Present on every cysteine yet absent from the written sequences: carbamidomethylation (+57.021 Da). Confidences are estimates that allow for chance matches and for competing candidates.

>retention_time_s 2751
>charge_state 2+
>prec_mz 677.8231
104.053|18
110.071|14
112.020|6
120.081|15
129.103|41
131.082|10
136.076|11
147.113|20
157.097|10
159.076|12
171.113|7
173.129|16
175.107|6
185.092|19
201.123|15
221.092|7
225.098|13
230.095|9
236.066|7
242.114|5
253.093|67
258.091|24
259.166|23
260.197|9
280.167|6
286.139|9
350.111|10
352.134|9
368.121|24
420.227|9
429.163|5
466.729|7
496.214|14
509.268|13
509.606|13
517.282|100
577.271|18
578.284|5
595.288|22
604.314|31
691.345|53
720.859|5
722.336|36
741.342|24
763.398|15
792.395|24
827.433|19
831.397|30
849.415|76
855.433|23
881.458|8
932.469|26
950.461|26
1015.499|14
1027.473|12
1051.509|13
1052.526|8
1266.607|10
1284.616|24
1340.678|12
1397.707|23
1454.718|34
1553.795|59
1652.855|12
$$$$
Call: YGMAPIPSEDFK, 0.90
Mods: none
Formula: C62H91N13O19S
Calculated mass: 1353.6275 Da
Error: +3.1 ppm
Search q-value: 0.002
Precursor neutral mass: 1353.632 Da
Fragment assignments: 147.113 -> y1 | 722.336 -> y6 | 932.469 -> y8 | 221.092 -> b2 | 352.134 -> b3 | 129.103 -> y1-18 | 104.053 -> immonium M | 120.081 -> immonium F | 136.076 -> immonium Y
Likely interfering peptide: DHDKVFLGDKEIGVVTTGTSSPCLK/4 at m/z 676.60, with 253.093 -> b2 | 260.197 -> y2 | 368.121 -> b3 | 420.227 -> y3 | 496.214 -> b4 | 517.282 -> y4 | 595.288 -> b5 | 604.314 -> y5 | 691.345 -> y6 | 792.395 -> y7 | 849.415 -> y8 | 855.433 -> b7 | 950.461 -> y9 | 1051.509 -> y10 | 1284.616 -> b11 | 1397.707 -> b12 | 1553.795 -> b14

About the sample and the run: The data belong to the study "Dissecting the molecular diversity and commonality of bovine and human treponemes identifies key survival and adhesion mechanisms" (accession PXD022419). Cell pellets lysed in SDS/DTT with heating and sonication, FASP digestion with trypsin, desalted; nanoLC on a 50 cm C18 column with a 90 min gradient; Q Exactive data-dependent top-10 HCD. Conditions of this sample: organism: Treponema pedis; material: cell pellet. Proteins were proteolysed with trypsin. The spectra were recorded on Q Exactive.